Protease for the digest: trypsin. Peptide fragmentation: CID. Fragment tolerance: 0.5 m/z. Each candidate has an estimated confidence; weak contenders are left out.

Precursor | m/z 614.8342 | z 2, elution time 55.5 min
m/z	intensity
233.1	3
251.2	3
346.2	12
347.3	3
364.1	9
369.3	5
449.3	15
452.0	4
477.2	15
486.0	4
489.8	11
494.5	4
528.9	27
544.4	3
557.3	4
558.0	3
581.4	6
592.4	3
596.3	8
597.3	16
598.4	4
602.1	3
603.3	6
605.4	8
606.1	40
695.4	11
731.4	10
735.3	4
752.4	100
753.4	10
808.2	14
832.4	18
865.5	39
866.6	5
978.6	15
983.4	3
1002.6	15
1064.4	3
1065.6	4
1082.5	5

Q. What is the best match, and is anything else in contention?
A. YSLIGNSFTVK, 99%

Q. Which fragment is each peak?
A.
- 233.1: b2-H2O+
- 251.2: b2+
- 346.2: b3-H2O+
- 364.1: b3+
- 449.3: a4+
- 477.2: b4+
- 489.8: y9++
- 494.5: y4+
- 581.4: y5+
- 606.1: parent-H2O++
- 695.4: y6+
- 752.4: y7+
- 753.4: y7+ iso1
- 865.5: y8+
- 866.6: y8+ iso1
- 978.6: y9+
- 983.4: b9+
- 1082.5: b10+